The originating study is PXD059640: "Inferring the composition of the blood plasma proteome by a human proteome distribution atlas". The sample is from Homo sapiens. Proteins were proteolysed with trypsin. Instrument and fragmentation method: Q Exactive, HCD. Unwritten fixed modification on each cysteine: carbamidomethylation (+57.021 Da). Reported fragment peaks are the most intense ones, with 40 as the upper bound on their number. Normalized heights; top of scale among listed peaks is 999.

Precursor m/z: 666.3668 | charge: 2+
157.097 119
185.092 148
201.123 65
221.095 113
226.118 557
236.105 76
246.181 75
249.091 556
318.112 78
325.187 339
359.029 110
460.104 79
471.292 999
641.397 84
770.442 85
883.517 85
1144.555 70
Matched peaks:
| m/z | ion |
|---|---|
| 185.092 | b(2)-CH4SO |
| 201.123 | int. SI |
| 221.095 | a(2) |
| 226.118 | int. PQ |
| 246.181 | y(2) |
| 249.091 | b(2) |
| 318.112 | b(3)-H2O |
| 325.187 | int. VPQ |
| 471.292 | y(4) |
| 641.397 | y(6) |
| 770.442 | y(7) |
| 883.517 | y(8) |
Peptide matches:
1. M[Oxidation]TSILEAVPQVK - 99%
Mods: oxidation on M1
Precursor mass error: +1.8 ppm
Cleavages seen: 6 of 11
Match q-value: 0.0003
Source protein: GMP reductase 1 (GMPR, P36959)
Species: Homo sapiens
Order not fixed by the main ion series: M1-T2, S3-I4, A7-V8, P9-Q10, V11-K12